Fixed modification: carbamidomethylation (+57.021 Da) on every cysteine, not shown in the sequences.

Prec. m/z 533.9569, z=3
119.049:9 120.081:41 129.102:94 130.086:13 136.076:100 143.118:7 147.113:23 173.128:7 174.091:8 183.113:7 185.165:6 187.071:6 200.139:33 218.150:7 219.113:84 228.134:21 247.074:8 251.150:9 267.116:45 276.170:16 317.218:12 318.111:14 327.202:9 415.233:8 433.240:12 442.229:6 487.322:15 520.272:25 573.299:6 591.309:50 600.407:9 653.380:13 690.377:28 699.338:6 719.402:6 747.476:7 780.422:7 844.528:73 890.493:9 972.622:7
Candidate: YMDAFKPFLGIGLK
Chance of being right: 99%
Not ruled out: none close
Chemical formula: C78H118N16O18S
Precursor mass error: -2.6 ppm
Matched intensity: 71%
Backbone bonds with an ion: 8 of 13
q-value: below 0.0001
Protein match: Karyopherin (importin) beta 1 (KPNB1, A0A671W630)
Residues: 660-673
Protein's organism: Sparus aurata
Order not shown by the fragments: Y1-M2, D3-F5, G10-I11, G12-L13
Peak assignments: imm F = 120.081 | y1-H2O = 129.102 | y1-NH3 = 130.086 | imm Y = 136.076 | y1 = 147.113 | internal DA = 187.071 | internal AF = 219.113 | internal GIG = 228.134 | internal MD = 247.074 | a2 = 267.116 | internal FK = 276.170 | y3 = 317.218 | internal MDA = 318.111 | internal PFLG = 415.233 | y5 = 487.322 | y6 = 600.407 | y12++ = 653.380 | y7 = 747.476 | y8 = 844.528 | y9 = 972.622

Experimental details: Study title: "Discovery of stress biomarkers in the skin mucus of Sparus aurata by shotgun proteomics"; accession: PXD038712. The sample comes from Sparus aurata. The sample: material: skin mucus; treatment: hypoxia. Digest: trypsin. Acquired on Q Exactive.